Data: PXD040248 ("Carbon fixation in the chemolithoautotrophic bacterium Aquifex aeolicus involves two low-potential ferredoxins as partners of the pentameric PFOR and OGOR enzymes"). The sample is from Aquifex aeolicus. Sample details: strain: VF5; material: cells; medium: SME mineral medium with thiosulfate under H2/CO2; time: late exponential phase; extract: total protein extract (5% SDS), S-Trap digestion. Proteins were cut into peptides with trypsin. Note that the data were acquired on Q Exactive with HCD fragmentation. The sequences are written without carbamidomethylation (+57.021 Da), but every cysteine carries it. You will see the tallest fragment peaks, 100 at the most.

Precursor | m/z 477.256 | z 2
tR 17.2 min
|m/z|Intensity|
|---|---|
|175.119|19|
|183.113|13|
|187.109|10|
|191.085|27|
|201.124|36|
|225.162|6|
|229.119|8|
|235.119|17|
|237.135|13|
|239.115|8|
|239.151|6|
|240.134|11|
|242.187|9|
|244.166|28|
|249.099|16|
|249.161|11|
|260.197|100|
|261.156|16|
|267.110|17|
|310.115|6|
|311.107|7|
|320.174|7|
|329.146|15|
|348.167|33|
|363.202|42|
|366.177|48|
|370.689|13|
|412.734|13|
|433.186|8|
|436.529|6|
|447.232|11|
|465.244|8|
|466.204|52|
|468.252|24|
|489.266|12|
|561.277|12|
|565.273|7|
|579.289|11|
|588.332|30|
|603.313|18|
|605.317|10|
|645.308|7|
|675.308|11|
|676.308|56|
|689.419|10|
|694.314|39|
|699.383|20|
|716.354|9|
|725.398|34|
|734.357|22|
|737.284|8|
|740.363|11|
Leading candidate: EVHVNDIK
Match confidence: very strong, 99%
Molecular formula: C41H68N12O14
Matched intensity: 61%
Cleavages seen: 6 of 7
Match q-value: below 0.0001
Protein: Fumarate hydratase (Fumarase) (fumB, O67654)
Precursor neutral mass: 952.497 Da
Annotation:
201.124: a2
229.119: b2
237.135: internal VH
242.187: y2-H2O
260.197: y2
329.146: internal VND
348.167: b3-H2O
363.202: y6^2
366.177: b3
412.734: y7^2
447.232: b4-H2O
465.244: b4
466.204: internal HVND
468.252: parent-H2O^2
489.266: y4
561.277: b5-H2O
579.289: b5
588.332: y5
676.308: b6-H2O
694.314: b6
725.398: y6